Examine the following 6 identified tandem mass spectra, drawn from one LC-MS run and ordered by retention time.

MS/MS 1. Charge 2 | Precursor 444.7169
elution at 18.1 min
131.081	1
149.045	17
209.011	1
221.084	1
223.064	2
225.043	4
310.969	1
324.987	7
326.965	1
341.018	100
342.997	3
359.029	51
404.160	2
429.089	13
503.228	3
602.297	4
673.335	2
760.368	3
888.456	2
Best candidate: GASAVVHTM[Oxidation], fairly confident, 90%
From protein: Probable E3 ubiquitin-protein ligase HERC1 (HERC1, Q15751); Protein's organism: Homo sapiens
Identified fragments:
- y3, 404.160
- y4, 503.228
- y5, 602.297
- y6, 673.335
- y7, 760.368

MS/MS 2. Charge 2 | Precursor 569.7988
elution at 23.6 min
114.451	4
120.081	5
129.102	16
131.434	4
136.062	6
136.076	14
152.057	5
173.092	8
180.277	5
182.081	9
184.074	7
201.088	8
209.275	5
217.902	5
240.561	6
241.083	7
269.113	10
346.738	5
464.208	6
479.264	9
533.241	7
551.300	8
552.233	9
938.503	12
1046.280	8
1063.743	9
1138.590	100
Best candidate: AEYKKLHSY, fairly confident, 90%
From protein: Peroxisomal ATPase PEX1 (PEX1, O43933); Protein's organism: Homo sapiens
Identified fragments:
- immonium Y, 136.076
- a2, 173.092
- y1, 182.081
- b2, 201.088
- y2, 269.113
- b8 2+, 479.264
- y7, 938.503
- parent, 1138.590

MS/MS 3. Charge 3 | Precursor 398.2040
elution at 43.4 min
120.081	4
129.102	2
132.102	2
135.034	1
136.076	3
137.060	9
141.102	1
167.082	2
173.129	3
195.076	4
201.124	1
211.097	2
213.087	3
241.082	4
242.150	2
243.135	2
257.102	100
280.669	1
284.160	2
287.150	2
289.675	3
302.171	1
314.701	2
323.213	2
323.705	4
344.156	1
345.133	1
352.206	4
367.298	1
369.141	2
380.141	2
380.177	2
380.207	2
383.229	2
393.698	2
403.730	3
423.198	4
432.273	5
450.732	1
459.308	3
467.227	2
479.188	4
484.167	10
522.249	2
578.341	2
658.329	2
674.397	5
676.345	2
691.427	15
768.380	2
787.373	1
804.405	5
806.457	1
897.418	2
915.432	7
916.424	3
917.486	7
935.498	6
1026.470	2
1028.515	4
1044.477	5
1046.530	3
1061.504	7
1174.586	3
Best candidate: QEEDFRKQL, confident, 99%
From protein: Hyaluronan mediated motility receptor (HMMR, O75330); Protein's organism: Homo sapiens
Identified fragments:
- immonium F, 120.081
- y1, 132.102
- b2-NH3, 241.082
- y2-H2O, 242.150
- y2-NH3, 243.135
- b3-H2O, 369.141
- y6 2+, 403.730
- int FRK, 432.273
- b7 2+, 467.227
- b4-H2O, 484.167
- b8-H2O 2+, 522.249
- y5-NH3, 674.397
- y5, 691.427
- y6, 806.457
- b7-H2O, 915.432
- b7-NH3, 916.424
- y7-H2O, 917.486
- y7, 935.498
- b8-NH3, 1044.477
- y8-H2O, 1046.530
- b8, 1061.504

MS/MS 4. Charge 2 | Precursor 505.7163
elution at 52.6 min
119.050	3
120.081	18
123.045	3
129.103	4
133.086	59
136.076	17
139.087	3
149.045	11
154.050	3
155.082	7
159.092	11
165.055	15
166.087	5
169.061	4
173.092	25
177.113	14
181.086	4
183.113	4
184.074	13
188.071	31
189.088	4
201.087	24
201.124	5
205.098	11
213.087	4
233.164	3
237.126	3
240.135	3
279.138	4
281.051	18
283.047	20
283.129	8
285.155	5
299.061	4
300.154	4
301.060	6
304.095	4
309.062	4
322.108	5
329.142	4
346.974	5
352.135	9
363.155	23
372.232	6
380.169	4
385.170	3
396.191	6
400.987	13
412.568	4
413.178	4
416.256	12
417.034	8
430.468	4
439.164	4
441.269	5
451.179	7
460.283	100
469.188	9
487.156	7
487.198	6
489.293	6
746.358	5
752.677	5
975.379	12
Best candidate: AEVGQSSM[Oxidation]W, fairly confident, 90%
From protein: Bromodomain-containing protein 1 (BRD1, O95696); Protein's organism: Homo sapiens
Identified fragments:
- immonium W, 159.092
- a2, 173.092
- b2, 201.087
- y1, 205.098
- b3, 300.154
- y2, 352.135
- y3, 439.164

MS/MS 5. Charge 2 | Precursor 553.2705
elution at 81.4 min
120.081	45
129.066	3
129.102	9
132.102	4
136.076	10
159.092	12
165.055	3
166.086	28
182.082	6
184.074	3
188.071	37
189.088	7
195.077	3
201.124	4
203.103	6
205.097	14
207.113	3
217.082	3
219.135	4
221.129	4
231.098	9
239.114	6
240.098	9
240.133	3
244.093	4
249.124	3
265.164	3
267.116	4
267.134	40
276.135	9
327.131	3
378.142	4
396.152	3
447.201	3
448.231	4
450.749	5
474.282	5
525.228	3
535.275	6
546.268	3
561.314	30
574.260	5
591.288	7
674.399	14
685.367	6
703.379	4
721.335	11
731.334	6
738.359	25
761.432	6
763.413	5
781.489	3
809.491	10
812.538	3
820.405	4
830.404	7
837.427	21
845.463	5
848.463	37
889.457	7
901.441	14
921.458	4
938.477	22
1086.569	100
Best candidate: SEWKEAVAW, fairly confident, 90%
From protein: Villin-like protein (VILL, O15195); Protein's organism: Homo sapiens
Identified fragments:
- immonium W, 159.092
- a2, 189.088
- y1, 205.097
- b2, 217.082
- y2, 276.135
- y6-H2O, 685.367
- y6, 703.379
- b6, 731.334
- b7, 830.404
- y7, 889.457
- b8, 901.441

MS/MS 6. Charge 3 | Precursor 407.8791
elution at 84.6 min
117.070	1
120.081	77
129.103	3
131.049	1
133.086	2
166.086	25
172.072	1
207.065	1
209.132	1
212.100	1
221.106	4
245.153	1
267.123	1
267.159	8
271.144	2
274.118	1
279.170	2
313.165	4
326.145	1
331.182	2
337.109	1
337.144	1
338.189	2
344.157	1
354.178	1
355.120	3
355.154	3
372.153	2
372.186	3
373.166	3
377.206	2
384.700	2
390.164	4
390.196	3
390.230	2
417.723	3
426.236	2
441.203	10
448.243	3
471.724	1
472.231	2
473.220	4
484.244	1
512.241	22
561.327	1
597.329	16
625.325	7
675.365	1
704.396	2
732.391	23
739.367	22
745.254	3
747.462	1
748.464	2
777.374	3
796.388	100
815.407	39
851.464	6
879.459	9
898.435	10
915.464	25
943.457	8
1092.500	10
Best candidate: RM[Oxidation]HAINGFLF, confident, 99%
From protein: Hephaestin (HEPH, Q9BQS7); Protein's organism: Homo sapiens
Identified fragments:
- immonium F, 120.081
- y1, 166.086
- int NG, 172.072
- b3-H2O 2+, 212.100
- b3 2+, 221.106
- y2, 279.170
- b5 2+, 313.165
- b3-CH4SO, 377.206
- y3, 426.236
- b3, 441.203
- b4-CH4SO, 448.243
- b8 2+, 472.231
- a4, 484.244
- b4, 512.241
- b5-CH4SO, 561.327
- a5, 597.329
- b5, 625.325
- b6-CH4SO, 675.365
- b7-CH4SO, 732.391
- b6, 739.367
- b7, 796.388
- b8-CH4SO, 879.459
- a8, 915.464
- b8, 943.457

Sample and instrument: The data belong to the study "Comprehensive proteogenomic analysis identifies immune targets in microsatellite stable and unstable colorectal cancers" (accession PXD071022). The sample analysed here came from Homo sapiens. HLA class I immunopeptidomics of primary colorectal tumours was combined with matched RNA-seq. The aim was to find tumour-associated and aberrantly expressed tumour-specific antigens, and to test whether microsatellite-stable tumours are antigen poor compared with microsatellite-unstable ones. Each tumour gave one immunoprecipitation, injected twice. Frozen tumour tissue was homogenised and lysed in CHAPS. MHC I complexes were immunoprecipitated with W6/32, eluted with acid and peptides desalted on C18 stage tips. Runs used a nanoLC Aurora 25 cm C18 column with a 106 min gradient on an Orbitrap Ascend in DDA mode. Sample conditions: material: primary tumor tissue (sigmoid colon); clinical group: colon adenocarcinoma; extract: HLA class I peptides (W6/32 immunoprecipitation). The peptides were analyzed without enzymatic digestion. Instrument: Orbitrap Ascend.